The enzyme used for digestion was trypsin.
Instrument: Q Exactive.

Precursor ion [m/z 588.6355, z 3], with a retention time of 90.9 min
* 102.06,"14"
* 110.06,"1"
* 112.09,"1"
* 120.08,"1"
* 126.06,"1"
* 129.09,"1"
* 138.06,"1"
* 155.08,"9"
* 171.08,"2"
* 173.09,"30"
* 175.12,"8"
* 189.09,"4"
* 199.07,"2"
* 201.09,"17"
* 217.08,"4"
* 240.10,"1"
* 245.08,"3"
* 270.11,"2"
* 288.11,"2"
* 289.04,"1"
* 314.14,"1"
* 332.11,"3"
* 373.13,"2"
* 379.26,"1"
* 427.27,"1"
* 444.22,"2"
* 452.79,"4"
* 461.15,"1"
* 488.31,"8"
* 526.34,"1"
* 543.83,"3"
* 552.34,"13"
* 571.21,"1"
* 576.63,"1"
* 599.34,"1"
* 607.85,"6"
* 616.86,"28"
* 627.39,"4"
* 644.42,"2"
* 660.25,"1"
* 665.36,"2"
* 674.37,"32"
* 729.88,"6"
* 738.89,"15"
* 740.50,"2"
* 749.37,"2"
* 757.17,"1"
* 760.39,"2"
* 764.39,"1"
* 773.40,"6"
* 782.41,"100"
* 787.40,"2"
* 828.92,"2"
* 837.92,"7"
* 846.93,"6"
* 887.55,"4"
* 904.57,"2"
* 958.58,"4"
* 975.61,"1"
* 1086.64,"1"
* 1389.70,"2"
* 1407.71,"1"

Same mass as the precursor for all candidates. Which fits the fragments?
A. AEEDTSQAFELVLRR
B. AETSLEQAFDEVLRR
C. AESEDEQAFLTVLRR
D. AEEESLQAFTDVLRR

Final answer: C, AESEDEQAFLTVLRR.

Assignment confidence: almost certain, 99%
Matched peaks: y1 (175.12) | y5 (644.42) | y6²⁺ (379.26) | y7 (904.57) | y7²⁺ (452.79) | y8 (975.61) | y8²⁺ (488.31) | y9²⁺ (552.34) | y10²⁺ (616.86) | y11²⁺ (674.37) | y12²⁺ (738.89) | y13²⁺ (782.41) | y14²⁺ (846.93) | b2 (201.09) | y4-NH3 (526.34) | y5-NH3 (627.39) | y7-NH3 (887.55) | y8-NH3 (958.58) | y9-NH3 (1086.64) | y9-NH3²⁺ (543.83) | y10-H2O²⁺ (607.85) | y11-H2O²⁺ (665.36) | y12-H2O²⁺ (729.88) | y13-H2O²⁺ (773.40) | y14-H2O²⁺ (837.92) | b3-H2O (270.11) | a2 (173.09) | int ES-CO (189.09) | int ES (217.08) | int ED (245.08) | int SED (332.11) | int DEQ (373.13) | int ESED (461.15) | imm(E) (102.06) | imm(R-NH3) (112.09) | imm(F) (120.08)